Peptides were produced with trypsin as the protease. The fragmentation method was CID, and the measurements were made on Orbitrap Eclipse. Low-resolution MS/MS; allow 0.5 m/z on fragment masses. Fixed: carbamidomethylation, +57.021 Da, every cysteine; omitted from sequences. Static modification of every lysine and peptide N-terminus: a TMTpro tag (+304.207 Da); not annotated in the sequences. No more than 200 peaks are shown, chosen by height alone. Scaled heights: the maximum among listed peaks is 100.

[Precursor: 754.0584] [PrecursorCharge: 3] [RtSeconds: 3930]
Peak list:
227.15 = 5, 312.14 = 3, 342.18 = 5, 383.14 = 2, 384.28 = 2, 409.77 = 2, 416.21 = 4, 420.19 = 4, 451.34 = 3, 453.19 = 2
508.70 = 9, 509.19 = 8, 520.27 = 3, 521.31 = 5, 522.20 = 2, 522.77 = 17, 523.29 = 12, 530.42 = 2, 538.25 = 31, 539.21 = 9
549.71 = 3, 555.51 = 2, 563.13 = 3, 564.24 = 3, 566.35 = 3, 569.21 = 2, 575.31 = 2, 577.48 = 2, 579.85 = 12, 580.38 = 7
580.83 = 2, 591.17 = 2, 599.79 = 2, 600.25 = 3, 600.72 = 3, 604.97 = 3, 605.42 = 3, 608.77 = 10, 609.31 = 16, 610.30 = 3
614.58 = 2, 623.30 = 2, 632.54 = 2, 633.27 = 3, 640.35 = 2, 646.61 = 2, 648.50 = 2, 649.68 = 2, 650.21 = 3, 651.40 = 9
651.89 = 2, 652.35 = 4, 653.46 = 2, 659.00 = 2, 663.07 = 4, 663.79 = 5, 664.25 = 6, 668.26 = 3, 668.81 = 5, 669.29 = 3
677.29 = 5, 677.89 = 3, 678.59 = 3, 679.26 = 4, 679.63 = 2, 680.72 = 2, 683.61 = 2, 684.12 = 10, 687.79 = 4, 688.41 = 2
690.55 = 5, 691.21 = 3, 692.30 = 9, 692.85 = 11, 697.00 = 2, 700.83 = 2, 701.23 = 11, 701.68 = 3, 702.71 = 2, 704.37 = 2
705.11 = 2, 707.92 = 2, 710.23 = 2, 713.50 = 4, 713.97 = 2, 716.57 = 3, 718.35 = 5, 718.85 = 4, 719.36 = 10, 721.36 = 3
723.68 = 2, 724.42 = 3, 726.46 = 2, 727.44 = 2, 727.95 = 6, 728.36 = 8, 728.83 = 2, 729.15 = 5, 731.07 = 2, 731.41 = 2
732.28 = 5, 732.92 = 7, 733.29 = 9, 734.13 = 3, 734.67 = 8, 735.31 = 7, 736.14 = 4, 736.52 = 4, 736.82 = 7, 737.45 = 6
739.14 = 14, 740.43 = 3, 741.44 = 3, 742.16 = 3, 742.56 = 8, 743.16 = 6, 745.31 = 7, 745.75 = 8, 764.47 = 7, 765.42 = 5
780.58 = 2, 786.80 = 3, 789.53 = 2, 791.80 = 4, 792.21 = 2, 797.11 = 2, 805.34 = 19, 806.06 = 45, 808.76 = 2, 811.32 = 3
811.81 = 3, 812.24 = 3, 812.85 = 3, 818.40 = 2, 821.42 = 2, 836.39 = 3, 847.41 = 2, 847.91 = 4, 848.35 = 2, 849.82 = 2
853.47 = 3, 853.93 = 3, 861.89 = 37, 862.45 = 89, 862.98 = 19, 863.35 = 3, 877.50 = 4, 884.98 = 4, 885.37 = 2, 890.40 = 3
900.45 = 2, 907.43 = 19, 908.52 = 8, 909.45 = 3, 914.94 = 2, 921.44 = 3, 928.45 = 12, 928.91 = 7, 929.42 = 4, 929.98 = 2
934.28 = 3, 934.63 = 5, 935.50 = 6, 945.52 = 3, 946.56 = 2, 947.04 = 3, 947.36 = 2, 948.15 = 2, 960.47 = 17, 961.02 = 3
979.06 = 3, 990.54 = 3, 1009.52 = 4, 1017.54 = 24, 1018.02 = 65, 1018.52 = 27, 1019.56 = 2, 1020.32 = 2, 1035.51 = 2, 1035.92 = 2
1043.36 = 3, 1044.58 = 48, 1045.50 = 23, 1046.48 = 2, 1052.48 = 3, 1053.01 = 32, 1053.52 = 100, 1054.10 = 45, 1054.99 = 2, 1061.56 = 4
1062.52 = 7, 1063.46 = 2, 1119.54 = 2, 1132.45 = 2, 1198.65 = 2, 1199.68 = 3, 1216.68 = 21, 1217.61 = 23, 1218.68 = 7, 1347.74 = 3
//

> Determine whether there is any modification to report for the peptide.
No modifications to list.

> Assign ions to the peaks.
mz,ion
227.15,y2
342.18,y3
538.25,y5
651.40,y6
764.47,y7
877.50,y8
934.63,y9
1062.52,y10
1216.68,y12
609.31,y12^2+
420.19,b1
836.39,b5
907.43,b6
1044.58,b7
692.30,b11^2+
805.34,b13^2+
862.45,b14^2+
960.47,b16^2+
1018.02,b17^2+
1053.52,b18^2+
522.77,b7^2+ or y10-H2O^2+
539.21,y5 isotope
908.52,b6 isotope
1045.50,b7 isotope
1063.46,y10 isotope

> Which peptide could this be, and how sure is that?
DNNTSAHPGQGLILPVDAH (firm)